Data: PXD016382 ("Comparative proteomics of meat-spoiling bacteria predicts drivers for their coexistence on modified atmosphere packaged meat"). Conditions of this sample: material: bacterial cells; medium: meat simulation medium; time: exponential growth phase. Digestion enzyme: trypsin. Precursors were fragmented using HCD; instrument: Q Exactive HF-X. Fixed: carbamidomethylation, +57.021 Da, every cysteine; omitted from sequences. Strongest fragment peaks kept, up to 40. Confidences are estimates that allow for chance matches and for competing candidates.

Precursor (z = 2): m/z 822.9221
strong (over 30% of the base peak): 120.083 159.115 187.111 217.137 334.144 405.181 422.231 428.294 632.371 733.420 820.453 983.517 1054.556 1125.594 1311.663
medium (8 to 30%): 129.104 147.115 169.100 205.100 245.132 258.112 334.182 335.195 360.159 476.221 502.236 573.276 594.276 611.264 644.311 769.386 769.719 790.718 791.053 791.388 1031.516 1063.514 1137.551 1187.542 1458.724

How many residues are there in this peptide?
Its length is 16 residues.

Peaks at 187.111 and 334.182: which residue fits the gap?
The spacing of 147.071 matches phenylalanine (F), whose residue mass is 147.068.

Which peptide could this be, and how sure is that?
SVFGEAAYSTPISSTK
Confidence in the match: 99%

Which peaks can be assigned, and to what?
imm(F) at 120.08, y1-18 at 129.10, y1 at 147.12, a2 at 159.12, b2-18 at 169.10, b2 at 187.11, int FG at 205.10, int GEA at 258.11, int FGE at 334.14, b3 at 334.18, y3 at 335.20, int FGEA at 405.18, y4 at 422.23, b5-18 at 502.24, b6-18 at 573.28, y6 at 632.37, b7-18 at 644.31, y7 at 733.42, y8 at 820.45, y9 at 983.52, y10 at 1054.56, y11 at 1125.59, y13 at 1311.66, y14 at 1458.72

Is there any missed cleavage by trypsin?
There are none.

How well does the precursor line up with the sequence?
With a calculated m/z of 822.9094, the error comes to +15.4 ppm.

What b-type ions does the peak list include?
b2 and b3.